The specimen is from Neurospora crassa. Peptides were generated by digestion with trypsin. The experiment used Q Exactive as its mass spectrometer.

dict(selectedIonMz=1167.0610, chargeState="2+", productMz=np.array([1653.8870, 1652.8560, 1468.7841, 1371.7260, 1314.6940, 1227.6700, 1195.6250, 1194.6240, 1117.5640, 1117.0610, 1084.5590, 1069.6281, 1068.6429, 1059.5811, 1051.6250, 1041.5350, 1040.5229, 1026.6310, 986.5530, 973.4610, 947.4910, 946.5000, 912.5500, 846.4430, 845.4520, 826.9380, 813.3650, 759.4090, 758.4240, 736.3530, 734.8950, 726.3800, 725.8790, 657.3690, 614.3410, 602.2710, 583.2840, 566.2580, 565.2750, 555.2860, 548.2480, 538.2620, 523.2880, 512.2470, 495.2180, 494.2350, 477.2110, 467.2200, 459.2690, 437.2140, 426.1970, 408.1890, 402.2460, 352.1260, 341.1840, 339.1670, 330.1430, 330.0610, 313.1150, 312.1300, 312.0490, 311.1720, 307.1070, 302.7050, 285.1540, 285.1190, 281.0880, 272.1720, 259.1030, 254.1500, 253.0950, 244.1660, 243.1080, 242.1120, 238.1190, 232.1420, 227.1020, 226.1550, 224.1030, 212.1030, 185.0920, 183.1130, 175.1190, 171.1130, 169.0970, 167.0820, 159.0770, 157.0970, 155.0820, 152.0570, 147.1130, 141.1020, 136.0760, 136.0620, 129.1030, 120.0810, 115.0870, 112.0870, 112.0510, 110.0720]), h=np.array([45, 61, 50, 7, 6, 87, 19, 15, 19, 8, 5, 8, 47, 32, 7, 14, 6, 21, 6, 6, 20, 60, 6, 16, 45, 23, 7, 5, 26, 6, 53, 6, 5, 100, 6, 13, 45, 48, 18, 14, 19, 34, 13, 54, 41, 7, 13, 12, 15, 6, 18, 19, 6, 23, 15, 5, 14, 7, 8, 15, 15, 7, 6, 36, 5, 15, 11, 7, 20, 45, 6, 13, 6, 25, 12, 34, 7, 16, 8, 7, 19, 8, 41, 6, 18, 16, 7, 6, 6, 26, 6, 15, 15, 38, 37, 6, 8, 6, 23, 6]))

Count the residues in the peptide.
It has 25 residues.

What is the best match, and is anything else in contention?
S[Phospho]LASNGAPSPGSPALTSTPTGGLGR
Chance of being right: 95%

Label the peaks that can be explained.
immonium R-NH3 (112.0870), int. AP-CO (141.1020), int. PG (155.0820), int. PS-CO (157.0970), int. AS (159.0770), int. PS-H2O (167.0820), int. AP (169.0970), int. GL (171.1130), y1 (175.1190), b2-H3PO4 (183.1130), int. PS (185.0920), int. SPG-H2O (224.1030), y2 (232.1420), int. SPG (242.1120), int. NGA (243.1080), a2 (253.0950), b3-H3PO4 (254.1500), int. SNG (259.1030), b2 (281.0880), int. GGLG (285.1540), int. ASNG (330.1430), int. PSPG (339.1670), b4-H3PO4 (341.1840), b3 (352.1260), y4 (402.2460), int. PSPGS (426.1970), y5 (459.2690), b6-H3PO4 (512.2470), int. PGSPAL (523.2880), b7-H3PO4 (583.2840), y13^2 (614.3410), y7 (657.3690), y16-H2O^2 (725.8790), y16-NH3^2 (726.3800), y16^2 (734.8950), y8 (758.4240), y18^2 (826.9380), y9 (845.4520), y10 (946.5000), y11 (1059.5811), y13 (1227.6700), y14 (1314.6940), y15 (1371.7260), y16 (1468.7841), y18 (1652.8560)